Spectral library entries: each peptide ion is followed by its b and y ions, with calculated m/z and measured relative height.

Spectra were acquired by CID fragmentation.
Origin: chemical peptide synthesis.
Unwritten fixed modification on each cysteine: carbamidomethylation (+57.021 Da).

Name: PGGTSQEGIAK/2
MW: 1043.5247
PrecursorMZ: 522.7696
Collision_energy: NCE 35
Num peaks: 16
218.150 29 y2
313.151 57 b4
388.255 43 y4
417.222 14 y8++
445.733 14 y9++
474.243 43 y10++
517.298 71 y5
645.357 29 y6
657.284 29 b7
714.305 29 b8
732.389 71 y7
827.389 86 b9
833.436 29 y8
890.458 71 y9
898.427 43 b10
947.479 100 y10

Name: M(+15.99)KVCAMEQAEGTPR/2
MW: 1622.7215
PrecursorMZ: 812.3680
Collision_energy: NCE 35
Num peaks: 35
272.172 16 y2
276.138 11 b2
373.219 7 y3
375.206 23 b3
379.693 2 y7++
430.241 39 y4
433.682 2 b7++
497.711 10 b8++
509.735 6 y9++
535.237 7 b4
545.253 5 y10++
559.283 19 y5
597.751 3 b10++
606.274 12 b5
625.269 1 y11++
626.262 2 b11++
630.321 23 y6
674.803 7 y12++
725.312 10 b13++
737.314 29 b6
738.850 16 y13++
758.379 52 y7
866.357 10 b7
887.422 36 y8
994.415 4 b8
1018.462 37 y9
1065.453 4 b9
1089.499 32 y10
1194.495 19 b10
1249.530 100 y11
1251.517 6 b11
1348.598 53 y12
1352.564 21 b12
1449.617 6 b13
1476.693 2 y13

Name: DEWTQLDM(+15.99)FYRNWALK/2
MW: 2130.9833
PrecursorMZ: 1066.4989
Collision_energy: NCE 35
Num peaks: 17
773.346 8 b6
787.457 25 y6
851.424 17 y13++
888.373 17 b7
901.386 25 b13++
936.904 25 b14++
944.464 50 y14++
950.521 17 y7
993.446 17 b15++
1008.985 100 y15++
1244.625 58 y9
1359.651 17 y10
1501.642 8 b11
1615.685 8 b12
1801.764 8 b13
1872.801 17 b14
1985.885 17 b15

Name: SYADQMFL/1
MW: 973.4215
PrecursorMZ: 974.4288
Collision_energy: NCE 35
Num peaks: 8
322.140 2 b3
437.167 6 b4
538.269 4 y4
565.225 11 b5
653.296 4 y5
696.266 63 b6
724.333 7 y6
843.334 100 b7

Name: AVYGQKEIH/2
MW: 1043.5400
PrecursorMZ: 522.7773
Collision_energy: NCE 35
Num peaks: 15
156.077 10 y1
171.113 4 b2
269.161 17 y2
334.176 2 b3
356.193 4 y6++
398.203 3 y3
437.725 100 y7++
487.259 9 y8++
526.298 1 y4
647.351 2 b6
654.357 4 y5
711.378 21 y6
776.394 21 b7
874.442 21 y7
889.478 22 b8

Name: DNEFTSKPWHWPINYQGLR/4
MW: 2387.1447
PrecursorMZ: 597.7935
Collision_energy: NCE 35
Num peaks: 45
175.119 1 y1
230.077 7 b2
237.145 2 y4++
288.203 2 y2
318.677 15 y5++
345.224 63 y3
359.120 7 b3
375.698 9 y6++
411.685 4 b7++
473.283 40 y4
476.883 3 b11+++
480.767 2 y8++
490.586 2 y11+++
506.188 3 b4
509.233 5 b12+++
522.937 5 y12+++
546.928 16 b13+++
553.251 4 b9++
565.635 5 y13+++
573.806 6 y9++
584.943 47 b14+++
607.236 2 b5
621.781 2 b10++
628.329 16 y15+++
636.346 28 y5
639.297 26 b15+++
677.351 37 y16+++
681.983 26 b16+++
694.268 2 b6
700.990 4 b17+++
714.820 23 b11++
720.366 68 y17+++
735.375 2 y11++
738.685 1 b18+++
750.389 21 y6
758.380 2 y18+++
763.347 10 b12++
783.902 6 y12++
819.889 36 b13++
822.363 3 b7
847.949 1 y13++
876.910 100 b14++
941.989 2 y15++
958.442 15 b15++
960.526 2 y8